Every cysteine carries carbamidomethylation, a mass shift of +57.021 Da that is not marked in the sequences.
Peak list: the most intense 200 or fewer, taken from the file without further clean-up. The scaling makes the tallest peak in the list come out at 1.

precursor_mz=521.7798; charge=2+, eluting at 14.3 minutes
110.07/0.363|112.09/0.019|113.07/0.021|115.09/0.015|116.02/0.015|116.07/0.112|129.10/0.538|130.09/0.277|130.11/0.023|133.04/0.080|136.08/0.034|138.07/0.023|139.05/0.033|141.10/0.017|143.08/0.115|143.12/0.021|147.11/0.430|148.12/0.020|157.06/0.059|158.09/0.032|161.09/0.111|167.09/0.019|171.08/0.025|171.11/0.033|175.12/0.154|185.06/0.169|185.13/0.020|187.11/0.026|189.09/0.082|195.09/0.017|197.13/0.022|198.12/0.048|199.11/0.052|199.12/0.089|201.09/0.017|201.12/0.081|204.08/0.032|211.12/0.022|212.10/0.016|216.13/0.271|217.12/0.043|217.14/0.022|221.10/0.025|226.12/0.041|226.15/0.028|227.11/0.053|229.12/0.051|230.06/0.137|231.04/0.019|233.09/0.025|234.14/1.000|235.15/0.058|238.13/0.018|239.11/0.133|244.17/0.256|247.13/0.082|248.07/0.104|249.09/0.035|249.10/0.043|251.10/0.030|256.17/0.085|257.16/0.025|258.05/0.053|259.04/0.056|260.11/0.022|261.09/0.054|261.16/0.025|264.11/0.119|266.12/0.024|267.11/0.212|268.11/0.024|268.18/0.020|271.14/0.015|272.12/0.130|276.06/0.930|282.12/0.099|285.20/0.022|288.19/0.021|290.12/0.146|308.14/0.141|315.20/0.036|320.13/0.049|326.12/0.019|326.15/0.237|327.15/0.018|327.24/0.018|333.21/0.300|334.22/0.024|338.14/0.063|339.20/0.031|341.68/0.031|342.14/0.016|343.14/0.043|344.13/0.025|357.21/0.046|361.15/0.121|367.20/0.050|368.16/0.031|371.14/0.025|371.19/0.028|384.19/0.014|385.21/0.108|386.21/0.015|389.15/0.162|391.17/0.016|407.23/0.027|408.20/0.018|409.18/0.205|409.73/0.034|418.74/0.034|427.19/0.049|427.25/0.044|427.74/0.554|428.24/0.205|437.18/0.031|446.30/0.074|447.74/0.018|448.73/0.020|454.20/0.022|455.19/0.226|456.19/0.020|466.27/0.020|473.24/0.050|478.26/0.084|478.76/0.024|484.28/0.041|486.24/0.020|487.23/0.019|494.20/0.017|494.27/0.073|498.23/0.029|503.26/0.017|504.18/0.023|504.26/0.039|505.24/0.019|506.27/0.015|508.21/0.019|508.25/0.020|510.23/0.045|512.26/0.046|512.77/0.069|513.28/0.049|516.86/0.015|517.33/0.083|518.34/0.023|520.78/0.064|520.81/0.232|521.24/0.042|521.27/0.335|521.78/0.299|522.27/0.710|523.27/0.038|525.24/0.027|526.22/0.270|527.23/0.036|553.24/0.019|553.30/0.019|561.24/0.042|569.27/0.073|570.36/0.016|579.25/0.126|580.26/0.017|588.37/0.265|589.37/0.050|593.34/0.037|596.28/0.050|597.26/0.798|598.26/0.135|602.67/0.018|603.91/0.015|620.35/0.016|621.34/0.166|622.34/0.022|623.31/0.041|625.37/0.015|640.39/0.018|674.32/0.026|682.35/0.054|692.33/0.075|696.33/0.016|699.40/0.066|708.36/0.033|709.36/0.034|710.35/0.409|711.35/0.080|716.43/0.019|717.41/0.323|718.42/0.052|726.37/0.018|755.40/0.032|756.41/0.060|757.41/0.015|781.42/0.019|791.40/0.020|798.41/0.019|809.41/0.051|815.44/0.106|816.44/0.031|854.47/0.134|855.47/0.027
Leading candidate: STHQ(+0.98)AAIVSK
Confidence: 99%
Mods: deamidation on Q4
Molecular formula: C44H75N13O16
Monoisotopic mass: 1041.5455 Da
Share of listed intensity explained: 58%
Cleavages seen: 9 of 9
Protein match: Caldesmon (CALD1, Q05682)
Taxon: Homo sapiens
Observed mass: 1041.545 Da
Interpreted peaks: y_1+ +K 147.11 | y_2+ +S 234.14 | y_3+ +V 333.21 | y_4+ +I 446.30 | y_5+ +A 517.33 | y_6+ +A 588.37 | y_7+ +Q(+0.98) 717.41 | y_8+ +H 854.47 | y_8++ 427.74 | y_9++ +T 478.26 | b_2+ +ST 189.09 | b_3+ +H 326.15 | b_4+ +Q(+0.98) 455.19 | b_5+ +A 526.22 | b_6+ +A 597.26 | b_7+ +I 710.35 | b_8+ +V 809.41 | b_9++ +S 448.73 | y_1-H2O+ 129.10 | y_1-NH3+ 130.09 | y_2-H2O+ 216.13 | y_2-NH3+ 217.12 | y_3-H2O+ 315.20 | y_6-H2O+ 570.36 | y_7-H2O+ 699.40 | y_8-H2O++ 418.74 | b_2-H2O+ 171.08 | b_3-H2O+ 308.14 | b_4-H2O+ 437.18 | b_5-H2O+ 508.21 | b_6-H2O+ 579.25 | b_7-H2O+ 692.33 | a_2+ 161.09 | a_4+ 427.19 | a_5+ 498.23 | a_6+ 569.27 | a_7+ 682.35 | a_8+ 781.42 | precursor-H2O++ 512.77 | precursor++ 521.78 | AA-CO internal 115.09 | AA internal 143.08 | AI internal 185.13 | VS internal 187.11 | Q(+0.98)A internal 201.09 | TH-CO internal 211.12 | TH-H2O internal 221.10 | TH internal 239.11 | AAI internal 256.17 | HQ(+0.98) internal 267.11 | Q(+0.98)AA internal 272.12 | HQ(+0.98)A internal 338.14 | THQ(+0.98) internal 368.16 | Q(+0.98)AAI internal 385.21 | HQ(+0.98)AA internal 409.18 | immonium H 110.07 | y_1-H2O+ 13C 130.11 | y_1+ 13C 148.12 | y_2-H2O+ 13C 217.14 | y_2+ 13C 235.15 | HQ(+0.98) internal 13C 268.11 | b_3+ 13C 327.15 | y_3+ 13C 334.22 | Q(+0.98)AAI internal 13C 386.21 | y_8++ 13C 428.24 | b_4+ 13C 456.19 | y_9++ 13C 478.76 | precursor-H2O++ 13C 513.28 | y_5+ 13C 518.34 | b_5+ 13C 527.23 | b_6-H2O+ 13C 580.26 | y_6+ 13C 589.37 | b_6+ 13C 598.26 | b_7+ 13C 711.35 | y_7+ 13C 718.42 | y_8+ 13C 855.47

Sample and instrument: The sample was obtained from Homo sapiens. Sample conditions: clinical group: histologically normal; time: adult; material: prostate; extract: basic reversed-phase peptide fractionation; method: basic reversed-phase fractionation, LTQ Orbitrap Elite; fraction: 16. Proteins were proteolysed with trypsin. Which fragmentation method? HCD.